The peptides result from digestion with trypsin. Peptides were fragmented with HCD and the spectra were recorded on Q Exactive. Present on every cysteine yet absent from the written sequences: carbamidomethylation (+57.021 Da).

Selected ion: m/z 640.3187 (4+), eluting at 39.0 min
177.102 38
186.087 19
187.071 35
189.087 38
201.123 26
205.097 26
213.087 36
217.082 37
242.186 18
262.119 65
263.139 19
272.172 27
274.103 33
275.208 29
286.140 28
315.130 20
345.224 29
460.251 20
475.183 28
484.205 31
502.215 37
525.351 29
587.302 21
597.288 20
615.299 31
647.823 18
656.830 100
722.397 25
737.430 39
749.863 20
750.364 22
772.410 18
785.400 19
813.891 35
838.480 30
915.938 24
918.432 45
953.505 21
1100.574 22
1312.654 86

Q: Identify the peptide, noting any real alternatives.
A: SEGIDIIGFGAGEPDFDTPDHIKK, 0.99

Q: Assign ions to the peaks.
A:
- int GF-28, 177.102
- int GAG, 186.087
- int EG, 187.071
- a2, 189.087
- int GF, 205.097
- int PD, 213.087
- b2, 217.082
- int IK, 242.186
- int GFG, 262.119
- b3, 274.103
- y2, 275.208
- int GID, 286.140
- int GAGE, 315.130
- int PDFD, 475.183
- b5-18, 484.205
- b5, 502.215
- y4, 525.351
- a6, 587.302
- b6-18, 597.288
- b6, 615.299
- y11-18^2+, 647.823
- y11^2+, 656.830
- y6, 737.430
- y13^2+, 749.863
- y13^2+ 13C, 750.364
- b8, 785.400
- y15^2+, 813.891
- y7, 838.480
- y17^2+, 915.938
- y8, 953.505
- y9, 1100.574
- y11, 1312.654